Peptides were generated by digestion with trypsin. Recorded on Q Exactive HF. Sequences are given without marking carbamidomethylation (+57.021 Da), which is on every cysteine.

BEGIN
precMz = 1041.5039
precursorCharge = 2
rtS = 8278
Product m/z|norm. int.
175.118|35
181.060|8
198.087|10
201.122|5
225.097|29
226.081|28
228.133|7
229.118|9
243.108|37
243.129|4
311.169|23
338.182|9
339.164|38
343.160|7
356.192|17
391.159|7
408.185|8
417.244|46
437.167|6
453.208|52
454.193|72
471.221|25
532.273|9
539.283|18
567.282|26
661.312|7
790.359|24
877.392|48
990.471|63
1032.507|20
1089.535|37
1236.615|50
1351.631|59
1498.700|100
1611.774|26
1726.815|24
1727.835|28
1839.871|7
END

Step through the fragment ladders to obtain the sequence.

The precursor m/z of 1041.5039 at charge 2+ translates to a neutral mass of 2080.993 Da.

y ions: C-terminus first, starting mass water plus a proton (19.018):
y1 175.118: +156.100 = R
y3 417.244: +242.126 = possibly E + L/I, or K + N (order not shown)
y4 532.273: +115.029 = D
y5 661.312: +129.039 = E
y6 790.359: +129.047 = E
y7 877.392: +87.033 = S
y8 990.471: +113.079 = L/I
y9 1089.535: +99.064 = V
y10 1236.615: +147.080 = F
y11 1351.631: +115.016 = D
y12 1498.700: +147.069 = F
y13 1611.774: +113.074 = L/I
y14 1726.815: +115.041 = D
Mass difference, last y ion to MH+: 355.19 = an unread stretch

b ions, from the N-terminus, starting at a proton (1.007):
b2 243.108: +242.101 = possibly N + Q (order not shown)
b3 356.192: +113.084 = L/I
b4 471.221: +115.029 = D

What the steps support is <gap 242.101>LDLFDFVLSEED<gap 242.126>R; they leave the rest open. L stands for leucine or isoleucine, which have the same mass.

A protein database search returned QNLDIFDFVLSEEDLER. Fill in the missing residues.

QN weighs 242.102, for the gap of 242.101.
LE weighs 242.127, for the gap of 242.126.
Calculated mass 2080.995 Da; observed 2080.993 Da.

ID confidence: 99%
Assigned peaks: 175.118 y1+ | 201.122 int. LS | 225.097 b2-H2O+ | 226.081 b2-NH3+ | 228.133 int. NL | 229.118 int. LD | 243.108 b2+ | 338.182 b3-H2O+ | 339.164 b3-NH3+ | 343.160 int. NLD | 356.192 b3+ | 417.244 y3+ | 453.208 b4-H2O+ | 454.193 b4-NH3+ | 471.221 b4+ | 532.273 y4+ | 567.282 b5-NH3+ | 661.312 y5+ | 790.359 y6+ | 877.392 y7+ | 990.471 y8+ | 1032.507 p-H2O++ | 1089.535 y9+ | 1236.615 y10+ | 1351.631 y11+ | 1498.700 y12+ | 1611.774 y13+ | 1726.815 y14+